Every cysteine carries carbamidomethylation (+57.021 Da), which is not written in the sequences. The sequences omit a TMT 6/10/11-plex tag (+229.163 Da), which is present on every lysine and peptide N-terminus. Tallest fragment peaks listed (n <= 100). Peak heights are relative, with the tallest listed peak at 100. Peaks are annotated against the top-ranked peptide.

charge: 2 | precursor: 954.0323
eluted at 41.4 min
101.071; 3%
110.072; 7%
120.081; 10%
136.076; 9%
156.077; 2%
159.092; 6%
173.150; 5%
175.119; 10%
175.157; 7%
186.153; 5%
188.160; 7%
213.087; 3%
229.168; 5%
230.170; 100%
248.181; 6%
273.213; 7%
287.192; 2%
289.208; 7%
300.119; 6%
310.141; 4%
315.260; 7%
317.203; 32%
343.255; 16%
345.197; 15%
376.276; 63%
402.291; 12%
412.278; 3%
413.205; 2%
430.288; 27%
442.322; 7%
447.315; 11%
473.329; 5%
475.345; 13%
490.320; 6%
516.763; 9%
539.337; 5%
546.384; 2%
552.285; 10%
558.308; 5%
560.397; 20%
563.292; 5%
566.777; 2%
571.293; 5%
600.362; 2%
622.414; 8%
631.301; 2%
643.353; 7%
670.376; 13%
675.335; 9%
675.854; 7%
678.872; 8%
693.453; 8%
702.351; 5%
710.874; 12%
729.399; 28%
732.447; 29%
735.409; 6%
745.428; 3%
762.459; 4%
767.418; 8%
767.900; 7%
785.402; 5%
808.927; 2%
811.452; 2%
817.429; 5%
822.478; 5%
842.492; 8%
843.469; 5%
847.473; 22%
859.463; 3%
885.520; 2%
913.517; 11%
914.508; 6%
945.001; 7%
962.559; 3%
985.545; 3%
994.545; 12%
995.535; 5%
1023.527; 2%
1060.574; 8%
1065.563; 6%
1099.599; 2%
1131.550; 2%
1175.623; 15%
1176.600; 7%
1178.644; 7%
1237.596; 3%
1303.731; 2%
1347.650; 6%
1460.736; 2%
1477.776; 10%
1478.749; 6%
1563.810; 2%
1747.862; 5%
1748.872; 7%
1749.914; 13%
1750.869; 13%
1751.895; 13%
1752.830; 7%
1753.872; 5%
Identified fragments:
376.276 y1
447.315 y2
560.397 y3
732.447 y5
847.473 y6
994.545 y7
1065.563 y8
1178.644 y9
1477.776 y12
317.203 b1
430.288 b2
729.399 b5
842.492 b6
913.517 b7
1060.574 b8
1175.623 b9
1347.650 b11
1460.736 b12
412.278 b2-H2O
289.208 a1
402.291 a2
885.520 a7
300.119 int. PSD
413.205 int. LPSD
120.081 immonium F
230.170 whole tag
Peptide call: SLPSDLAFN(deam)GDLAK 99%
Theoretical neutral mass: 1906.0453 Da
Mass error: +2.5 ppm
Matched intensity: 50%
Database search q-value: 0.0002

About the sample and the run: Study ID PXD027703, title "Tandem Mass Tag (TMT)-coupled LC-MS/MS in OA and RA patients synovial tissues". The sample material stems from Homo sapiens. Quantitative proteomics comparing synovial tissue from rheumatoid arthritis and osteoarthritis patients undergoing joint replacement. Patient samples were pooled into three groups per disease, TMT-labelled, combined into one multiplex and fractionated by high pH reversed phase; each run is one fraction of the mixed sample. Recorded for this sample: run type: fraction series; material: synovial tissue; mixed groups: rheumatoid arthritis pools and osteoarthritis pools; extract: high pH reversed-phase peptide fraction. Proteolysis: trypsin. Setup: Q Exactive, HCD.